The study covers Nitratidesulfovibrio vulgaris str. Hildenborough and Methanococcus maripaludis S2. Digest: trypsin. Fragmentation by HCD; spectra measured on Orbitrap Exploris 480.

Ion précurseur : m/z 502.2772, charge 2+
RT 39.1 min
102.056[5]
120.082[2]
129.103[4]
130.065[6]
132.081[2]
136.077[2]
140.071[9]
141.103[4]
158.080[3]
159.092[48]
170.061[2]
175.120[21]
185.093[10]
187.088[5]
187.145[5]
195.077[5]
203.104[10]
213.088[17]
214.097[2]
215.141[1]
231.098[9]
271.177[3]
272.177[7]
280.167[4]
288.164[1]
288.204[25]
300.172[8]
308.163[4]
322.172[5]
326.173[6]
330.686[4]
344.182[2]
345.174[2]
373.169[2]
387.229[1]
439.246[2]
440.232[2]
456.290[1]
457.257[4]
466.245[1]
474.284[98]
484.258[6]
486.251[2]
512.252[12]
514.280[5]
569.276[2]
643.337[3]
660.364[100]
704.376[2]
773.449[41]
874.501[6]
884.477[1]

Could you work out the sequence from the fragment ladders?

The neutral mass of the precursor (m/z 502.2772, 2+) is 1002.540 Da.

y ladder (C-terminus first), start = water + proton (19.018):
y1 175.120: +156.102 = R
y2 288.204: +113.084 = L/I
y3 474.284: +186.080 = W
y4 660.364: +186.080 = W
y5 773.449: +113.085 = L/I
y6 874.501: +101.052 = T
MH+ minus the last y ion: 129.05 = E

We read the b series from the N-terminus, starting from a proton (1.007):
b2 231.098: +230.091 = tentatively E + T, or M + V, order unknown
b3 344.182: +113.084 = L/I

For the matched peptide, ETLWWLR, the calculated mass is 1002.529 Da. These steps cannot tell L from I.

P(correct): 99%
Ions assigned:
660.364	y4
474.284	y3
159.092	imm. W
773.449	y5
288.204	y2
175.120	y1
213.088	b2-H2O
512.252	b4-H2O
203.104	a2
231.098	b2
300.172	LW internal
272.177	LW-CO internal
326.173	b3-H2O
874.501	y6
322.172	y4-NH3²⁺
102.056	a1
187.145	TL-CO internal
457.257	y3-NH3
330.686	y4²⁺
271.177	y2-NH3
643.337	y4-NH3
373.169	WW internal
486.251	LWW internal
345.174	WW-CO internal
344.182	b3
387.229	y5²⁺
215.141	TL internal